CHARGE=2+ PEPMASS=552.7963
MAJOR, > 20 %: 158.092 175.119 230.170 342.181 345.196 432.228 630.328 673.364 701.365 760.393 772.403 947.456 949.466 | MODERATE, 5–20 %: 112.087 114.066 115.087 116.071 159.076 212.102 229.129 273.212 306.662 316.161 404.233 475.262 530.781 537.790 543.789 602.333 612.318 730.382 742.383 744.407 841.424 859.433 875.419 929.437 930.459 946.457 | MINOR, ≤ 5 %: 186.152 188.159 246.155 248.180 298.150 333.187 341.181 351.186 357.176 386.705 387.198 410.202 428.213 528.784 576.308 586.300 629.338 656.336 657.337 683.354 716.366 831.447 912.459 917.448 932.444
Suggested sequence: (+229.16)-DSPTAASAR
Match confidence: 99%
Mods: a TMT 6/10/11-plex tag on the N-terminus | Bonds covered: 8 of 8 | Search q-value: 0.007 | Protein: Uncharacterized protein (CHLRE_08g367250v5, A0A2K3DGY1) | Location: 45-53 | Species: Chlamydomonas reinhardtii | Measured neutral mass: 1103.578 Da | Order not fixed by the main ion series: none
Peak assignments:
112.087	immonium R-NH3
158.092	y1-NH3
159.076	int. AS
175.119	y1
229.129	y2-NH3
230.170	tag ion
246.155	y2
316.161	y3-NH3
333.187	y3
341.181	int. PTAA
345.196	b1
357.176	int. SPTA
387.198	y4-NH3
404.233	a2
428.213	int. PTAAS
432.228	b2
475.262	y5
543.789	prec-H2O^2
576.308	y6
602.333	a4
612.318	b4-H2O
630.328	b4
656.336	y7-NH3
673.364	y7
683.354	b5-H2O
701.365	b5
742.383	y8-H2O
744.407	a6
760.393	y8
772.403	b6
841.424	b7-H2O
859.433	b7
912.459	b8-H2O

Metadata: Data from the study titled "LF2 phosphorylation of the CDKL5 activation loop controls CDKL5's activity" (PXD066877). Origin (species): Chlamydomonas reinhardtii. The sample: method: TMT 6-plex, Q Exactive Plus. Proteolysis: trypsin. Fragmented by HCD.